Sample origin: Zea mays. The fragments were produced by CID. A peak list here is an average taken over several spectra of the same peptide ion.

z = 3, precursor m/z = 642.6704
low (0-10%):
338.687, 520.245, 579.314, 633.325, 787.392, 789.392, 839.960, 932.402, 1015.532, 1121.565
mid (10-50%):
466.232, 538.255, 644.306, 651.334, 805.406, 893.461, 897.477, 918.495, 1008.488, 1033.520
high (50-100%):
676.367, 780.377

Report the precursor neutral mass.
1924.989 Da, where the mass equals 3 times (m/z − 1.00728).

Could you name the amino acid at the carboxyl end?
It is arginine (R).

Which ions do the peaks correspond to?
y5^2 = 338.687; y3 = 466.232; b5-H2O = 520.245; b5 = 538.255; y4 = 579.314; b6-H2O = 633.325; b6 = 651.334; y5 = 676.367; b7 = 780.377; y6-H2O = 787.392; y6 = 805.406; b8 = 893.461; y7 = 918.495; b9 = 1008.488; y8 = 1033.520; b10 = 1121.565

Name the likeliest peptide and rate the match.
HVAETLEIDLEPLYQR
Conf.: 0.99
Other candidates: none close

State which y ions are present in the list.
y3, y4, y5, y6, y7 and y8.

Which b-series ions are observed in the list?
b5, b6, b7, b8, b9 and b10.

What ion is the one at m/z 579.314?
m/z 579.314, ion y4, the last 4 residues (LYQR), charge 1+.